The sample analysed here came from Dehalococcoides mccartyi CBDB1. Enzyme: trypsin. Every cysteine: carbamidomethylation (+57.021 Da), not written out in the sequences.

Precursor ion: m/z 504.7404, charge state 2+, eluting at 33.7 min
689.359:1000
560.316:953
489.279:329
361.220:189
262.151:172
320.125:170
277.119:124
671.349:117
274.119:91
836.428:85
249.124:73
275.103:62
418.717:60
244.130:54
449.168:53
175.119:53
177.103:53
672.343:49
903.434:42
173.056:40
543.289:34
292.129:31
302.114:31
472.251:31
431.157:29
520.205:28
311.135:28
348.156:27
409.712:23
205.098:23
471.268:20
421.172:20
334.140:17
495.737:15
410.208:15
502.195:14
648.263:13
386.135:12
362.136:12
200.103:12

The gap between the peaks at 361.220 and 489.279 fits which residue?
The step is 128.059; glutamine (Q) has residue mass 128.059 and matches it.

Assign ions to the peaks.
ion	m/z
b2	173.06
y1	175.12
int. GF-CO	177.10
int. AQ	200.10
int. GF	205.10
int. FE-CO	249.12
y2	262.15
int. FE	277.12
a3	292.13
b3-H2O	302.11
b3	320.13
int. GFE	334.14
int. FEA	348.16
y3	361.22
y7-H2O++	409.71
y7-NH3++	410.21
y7++	418.72
a4	421.17
b4-H2O	431.16
b4	449.17
y4-H2O	471.27
y4-NH3	472.25
y4	489.28
precursor-H2O++	495.74
b5-H2O	502.20
b5	520.21
y5-NH3	543.29
y5	560.32
b6	648.26
y6-H2O	671.35
y6	689.36
y7	836.43

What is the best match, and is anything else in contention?
DGFEAQVSR, probability 99%

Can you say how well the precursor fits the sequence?
The theoretical value, m/z 504.7409, yields a relative error of -1.0 ppm.

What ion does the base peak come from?
The ion y6 gives the peak at m/z 689.359; it corresponds to the last 6 residues (EAQVSR), charge 1+.

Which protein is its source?
Uncharacterized protein (cbdbA982, A0A916KML8), residues 35 to 43.